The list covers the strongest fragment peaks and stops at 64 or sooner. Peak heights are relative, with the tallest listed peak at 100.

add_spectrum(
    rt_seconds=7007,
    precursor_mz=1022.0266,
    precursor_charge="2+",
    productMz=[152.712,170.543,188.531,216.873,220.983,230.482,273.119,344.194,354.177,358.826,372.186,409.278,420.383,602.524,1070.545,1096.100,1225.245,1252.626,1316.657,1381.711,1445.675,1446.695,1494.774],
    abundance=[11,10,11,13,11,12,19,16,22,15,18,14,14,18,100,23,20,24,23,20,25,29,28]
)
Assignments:
y12	1316.66
y13	1445.68
b4	273.12
b5	372.19
b11	1070.55
y14-CH4SO	1494.77
b5-H2O	354.18
a5	344.19
Top hit: SAGGVLIEVM(ox)PGVDEAVVER
Match probability: 90%
Theoretical neutral mass: 2042.0354 Da | Share of listed intensity explained: 51% | Bonds covered: 5 of 19 | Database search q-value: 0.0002 | Source protein: Heat-shock protein Hsp33 (B9G79_12500, A0A1Z3NA44) | Taxon: Bdellovibrio bacteriovorus | Residues whose order the peaks leave open: S1-G4, V9-P11, G12-R20

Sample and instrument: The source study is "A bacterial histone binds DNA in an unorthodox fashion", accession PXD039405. Conditions of this sample: organism: Bdellovibrio bacteriovorus; material: cells; extract: whole cell extract; method: Q Exactive, HCD, 120 min gradient. The protein sample was treated with trypsin for digestion. Note that fragmentation was by HCD.